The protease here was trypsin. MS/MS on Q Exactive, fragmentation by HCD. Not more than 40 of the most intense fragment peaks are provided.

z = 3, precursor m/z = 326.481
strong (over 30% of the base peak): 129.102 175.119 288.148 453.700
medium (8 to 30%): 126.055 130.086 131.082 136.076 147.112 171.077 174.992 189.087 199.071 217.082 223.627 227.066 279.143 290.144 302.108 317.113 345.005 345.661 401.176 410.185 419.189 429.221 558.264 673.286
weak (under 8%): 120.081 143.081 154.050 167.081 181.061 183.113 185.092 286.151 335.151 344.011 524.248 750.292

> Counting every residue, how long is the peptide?
Length: 8 residues.

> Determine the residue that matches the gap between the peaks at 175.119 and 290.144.
Here the gap is 115.025, a match for aspartate (D) with its residue mass of 115.027.

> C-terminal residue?
Arginine (R).

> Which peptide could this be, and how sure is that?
{"ASEDERDR": 0.99}

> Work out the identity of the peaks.
288.148 (y4^2+), 175.119 (y1), 453.700 (y7^2+), 189.087 (internal SE-CO), 279.143 (y4-H2O^2+), 673.286 (y5-NH3), 345.661 (y5^2+), 223.627 (y3^2+), 290.144 (y2), 131.082 (a2), 401.176 (y6-H2O^2+), 410.185 (y6^2+), 217.082 (internal SE), 429.221 (y3-NH3), 558.264 (y4-NH3), 199.071 (internal SE-H2O), 286.151 (internal ER)